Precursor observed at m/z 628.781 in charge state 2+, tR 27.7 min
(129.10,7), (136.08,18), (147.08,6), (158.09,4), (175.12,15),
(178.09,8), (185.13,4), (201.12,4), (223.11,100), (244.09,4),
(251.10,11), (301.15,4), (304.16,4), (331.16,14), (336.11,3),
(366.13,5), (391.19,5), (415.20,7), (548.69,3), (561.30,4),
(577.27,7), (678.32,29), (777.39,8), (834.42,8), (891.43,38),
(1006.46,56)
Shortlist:
#1 SYDGGVTWSER, probability 99%
Modified residues: none
Molecular formula: C54H77N15O20
Monoisotopic mass: 1255.5469 Da
Matched intensity: 81%
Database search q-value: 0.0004
Stretches of unproven order: S1-Y2
What each peak is: 136.08 -> immonium Y, 158.09 -> y1-NH3+, 175.12 -> y1+, 201.12 -> int VT, 223.11 -> a2+, 251.10 -> b2+, 304.16 -> y2+, 366.13 -> b3+, 391.19 -> y3+, 577.27 -> y4+, 678.32 -> y5+, 777.39 -> y6+, 891.43 -> y8+, 1006.46 -> y9+

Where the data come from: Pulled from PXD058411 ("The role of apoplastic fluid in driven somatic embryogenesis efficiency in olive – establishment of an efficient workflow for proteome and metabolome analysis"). Species of origin: Olea europaea subsp. europaea. Conditions of this sample: strain: cultivar Galega vulgar, embryogenic line; material: conditioned culture medium (secretome). Enzyme: trypsin. Spectrometer: Orbitrap Exploris 240.